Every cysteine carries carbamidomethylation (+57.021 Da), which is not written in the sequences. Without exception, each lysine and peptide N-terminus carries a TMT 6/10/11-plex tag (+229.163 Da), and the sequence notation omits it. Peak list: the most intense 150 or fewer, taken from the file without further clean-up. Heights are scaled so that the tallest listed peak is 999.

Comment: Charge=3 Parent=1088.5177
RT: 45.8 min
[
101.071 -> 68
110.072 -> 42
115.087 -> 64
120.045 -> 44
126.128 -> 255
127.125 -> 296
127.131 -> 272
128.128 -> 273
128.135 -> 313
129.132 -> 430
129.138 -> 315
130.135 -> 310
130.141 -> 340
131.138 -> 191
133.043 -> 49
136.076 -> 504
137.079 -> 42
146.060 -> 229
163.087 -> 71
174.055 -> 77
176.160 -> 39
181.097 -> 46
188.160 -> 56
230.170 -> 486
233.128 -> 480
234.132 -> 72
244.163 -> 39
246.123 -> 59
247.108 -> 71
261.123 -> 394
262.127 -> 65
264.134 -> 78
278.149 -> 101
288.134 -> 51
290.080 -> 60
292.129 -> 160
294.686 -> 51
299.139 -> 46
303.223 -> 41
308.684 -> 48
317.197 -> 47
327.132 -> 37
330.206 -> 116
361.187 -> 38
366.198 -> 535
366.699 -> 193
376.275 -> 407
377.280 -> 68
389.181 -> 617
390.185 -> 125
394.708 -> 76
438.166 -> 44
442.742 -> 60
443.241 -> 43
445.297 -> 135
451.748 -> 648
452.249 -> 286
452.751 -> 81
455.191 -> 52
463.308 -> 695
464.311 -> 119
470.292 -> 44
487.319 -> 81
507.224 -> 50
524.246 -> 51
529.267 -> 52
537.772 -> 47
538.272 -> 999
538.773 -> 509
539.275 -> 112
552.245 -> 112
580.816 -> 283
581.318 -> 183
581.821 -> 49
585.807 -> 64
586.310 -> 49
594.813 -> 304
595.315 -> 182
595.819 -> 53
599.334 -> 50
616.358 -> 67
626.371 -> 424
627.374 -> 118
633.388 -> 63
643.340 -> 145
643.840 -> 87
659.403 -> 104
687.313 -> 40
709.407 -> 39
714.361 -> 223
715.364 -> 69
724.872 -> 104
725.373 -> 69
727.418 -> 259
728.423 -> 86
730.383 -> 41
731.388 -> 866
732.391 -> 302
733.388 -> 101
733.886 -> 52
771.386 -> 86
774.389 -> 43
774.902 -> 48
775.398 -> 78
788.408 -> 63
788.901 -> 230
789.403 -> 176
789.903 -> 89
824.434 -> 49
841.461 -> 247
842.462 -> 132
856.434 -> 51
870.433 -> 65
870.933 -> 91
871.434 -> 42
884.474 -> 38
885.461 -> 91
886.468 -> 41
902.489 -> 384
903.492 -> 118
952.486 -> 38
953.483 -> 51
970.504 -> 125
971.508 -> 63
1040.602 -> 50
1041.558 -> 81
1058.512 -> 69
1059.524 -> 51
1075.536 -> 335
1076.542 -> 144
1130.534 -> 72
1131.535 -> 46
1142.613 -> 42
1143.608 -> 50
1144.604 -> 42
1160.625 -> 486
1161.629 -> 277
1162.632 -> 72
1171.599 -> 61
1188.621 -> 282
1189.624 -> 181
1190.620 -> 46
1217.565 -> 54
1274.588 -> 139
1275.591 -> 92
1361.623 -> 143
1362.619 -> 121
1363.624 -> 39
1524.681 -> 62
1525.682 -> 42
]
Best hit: TREDGPW(+3.99)IPYQYYSGSCENTYSK [fairly confident]
Mods: oxidation to kynurenine on W7 | Molecular formula: C139[13C]8H213N33[15N]2O47S | Share of listed intensity explained: 81% | Bond coverage: 21 of 22 | Taxon: Mus musculus | Observed mass: 3262.531 Da | Order taken from the database: T1-R2
Peak labels:
101.071  immonium Q
126.128  reporter ion
127.125  reporter ion
127.131  reporter ion
128.128  reporter ion
128.135  reporter ion
129.132  reporter ion
129.138  reporter ion
130.135  reporter ion
130.141  reporter ion
131.138  reporter ion
133.043  immonium C(cam)
136.076  immonium Y
137.079  immonium Y M+1
230.170  whole tag
233.128  PY-28 internal
234.132  PY-28 internal M+1
244.163  b2^2
261.123  PY internal
262.127  PY internal M+1
264.134  YQ-28 internal
288.134  PW(+3.99) internal
290.080  CE internal
292.129  YQ internal
299.139  YY-28 internal
303.223  a1
308.684  b3^2
327.132  YY internal
366.198  b4^2
366.699  b4^2 M+1
376.275  y1
377.280  y1 M+1
389.181  PYQ internal
390.185  PYQ internal M+1
394.708  b5^2
445.297  y2-18
455.191  YQY internal
463.308  y2
464.311  y2 M+1
470.292  b2-17
487.319  b2
529.267  b7-18^2
538.272  b7^2
538.773  b7^2 M+1
539.275  b7^2 M+2
552.245  PYQY internal
585.807  b8-18^2
586.310  b8-18^2 M+1
594.813  b8^2
595.315  b8^2 M+1
595.819  b8^2 M+2
599.334  b3-17
616.358  b3
626.371  y3
627.374  y3 M+1
643.340  b9^2
643.840  b9^2 M+1
709.407  y4-18
714.361  b4-17
715.364  b4-17 M+1
724.872  b10^2
725.373  b10^2 M+1
727.418  y4
728.423  y4 M+1
731.388  b4
732.391  b4 M+1
771.386  b5-17
788.408  b5
788.901  b11^2
789.403  b11^2 M+1
789.903  b11^2 M+2
824.434  y5-17
841.461  y5
842.462  y5 M+1
870.433  b12^2
870.933  b12^2 M+1
871.434  b12^2 M+2
885.461  b6
886.468  b6 M+1
952.486  y6-18
953.483  y6-17
970.504  y6
971.508  y6 M+1
1058.512  b7-17
1059.524  b7-17 M+1
1075.536  b7
1076.542  b7 M+1
1130.534  y7
1131.535  y7 M+1
1160.625  a8
1161.629  a8 M+1
1162.632  a8 M+2
1171.599  b8-17
1188.621  b8
1189.624  b8 M+1
1190.620  b8 M+2
1217.565  y8
1274.588  y9
1275.591  y9 M+1
1361.623  y10
1362.619  y10 M+1
1363.624  y10 M+2
1524.681  y11
1525.682  y11 M+1

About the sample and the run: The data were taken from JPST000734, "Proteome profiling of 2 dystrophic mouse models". Sample origin: Mus musculus. Sample conditions: strain: C57BL/6 background; material: tibialis anterior muscle; health: mixed: healthy and Duchenne muscular dystrophy models; multiplexed genotypes: wild type, mdx, mdx52 (3 mice each); fraction: IEF fraction 56. Digestion enzyme: trypsin. MS/MS on Q Exactive, fragmentation by HCD.